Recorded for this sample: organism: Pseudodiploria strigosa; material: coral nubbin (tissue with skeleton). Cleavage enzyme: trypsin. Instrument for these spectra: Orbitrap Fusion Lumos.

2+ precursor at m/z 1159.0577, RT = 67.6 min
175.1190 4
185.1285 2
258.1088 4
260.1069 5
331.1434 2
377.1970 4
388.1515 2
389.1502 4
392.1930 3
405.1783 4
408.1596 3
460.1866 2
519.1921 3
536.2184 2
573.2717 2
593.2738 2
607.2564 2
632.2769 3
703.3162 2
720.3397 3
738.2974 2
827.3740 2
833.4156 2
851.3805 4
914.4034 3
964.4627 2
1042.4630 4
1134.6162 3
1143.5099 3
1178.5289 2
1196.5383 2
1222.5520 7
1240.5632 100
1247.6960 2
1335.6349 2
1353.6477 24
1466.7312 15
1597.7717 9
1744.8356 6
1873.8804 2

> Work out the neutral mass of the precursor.
In daltons, 2316.101, from (m/z − 1.00728) × 2.

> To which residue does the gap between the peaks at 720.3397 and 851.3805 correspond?
For a gap of 131.0408, the match is methionine (M), with residue mass 131.0405.

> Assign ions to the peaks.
{"y1+": 175.12, "y3+": 377.20, "y5+": 593.27, "y7+": 827.37, "y8+": 914.40, "y10+": 1042.46, "y11+": 1143.51, "y12+": 1240.56, "y13+": 1353.65, "y14+": 1466.73, "y15+": 1597.77, "y16+": 1744.84, "y17+": 1873.88, "b2+": 185.13, "b5+": 573.27, "b6+": 720.34, "b7+": 851.38, "b8+": 964.46, "y12-H2O+": 1222.55, "y13-H2O+": 1335.63, "b6-NH3+": 703.32, "int(QE)": 258.11, "int(MQ)": 260.11, "int(AMQ)": 331.14, "int(MQE)": 389.15, "int(QEF)": 405.18, "int(EFM)": 408.16, "int(AMQE)": 460.19, "int(MQEF)": 536.22}

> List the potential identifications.
* LAMQEFMLLPTGASSFSEAMR | 99%